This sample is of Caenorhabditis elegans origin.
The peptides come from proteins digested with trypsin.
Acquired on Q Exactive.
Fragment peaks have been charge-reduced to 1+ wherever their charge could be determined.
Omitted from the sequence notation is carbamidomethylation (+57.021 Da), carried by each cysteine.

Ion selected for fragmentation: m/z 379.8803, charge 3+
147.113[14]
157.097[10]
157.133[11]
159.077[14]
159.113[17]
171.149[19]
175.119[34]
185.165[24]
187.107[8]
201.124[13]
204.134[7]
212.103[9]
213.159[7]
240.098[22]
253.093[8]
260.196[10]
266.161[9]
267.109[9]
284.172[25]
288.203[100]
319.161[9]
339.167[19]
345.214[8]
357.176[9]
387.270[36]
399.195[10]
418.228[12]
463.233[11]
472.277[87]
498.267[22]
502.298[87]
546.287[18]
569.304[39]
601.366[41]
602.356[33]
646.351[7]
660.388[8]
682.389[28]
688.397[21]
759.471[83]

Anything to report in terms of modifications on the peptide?
No modifications to list.

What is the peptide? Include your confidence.
EQVVLAVDHK, secure

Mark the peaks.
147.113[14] y1
157.097[10] unknown
157.133[11] unknown
159.077[14] unknown
159.113[17] unknown
171.149[19] unknown
175.119[34] unknown
185.165[24] unknown
187.107[8] unknown
201.124[13] unknown
204.134[7] unknown
212.103[9] unknown
213.159[7] unknown
240.098[22] b2-H2O
253.093[8] unknown
260.196[10] unknown
266.161[9] y2-H2O
267.109[9] unknown
284.172[25] y2
288.203[100] unknown
319.161[9] unknown
339.167[19] b3-H2O
345.214[8] unknown
357.176[9] b3
387.270[36] unknown
399.195[10] y3
418.228[12] unknown
463.233[11] unknown
472.277[87] unknown
498.267[22] y4
502.298[87] unknown
546.287[18] unknown
569.304[39] y5
601.366[41] unknown
602.356[33] unknown
646.351[7] unknown
660.388[8] unknown
682.389[28] y6
688.397[21] unknown
759.471[83] unknown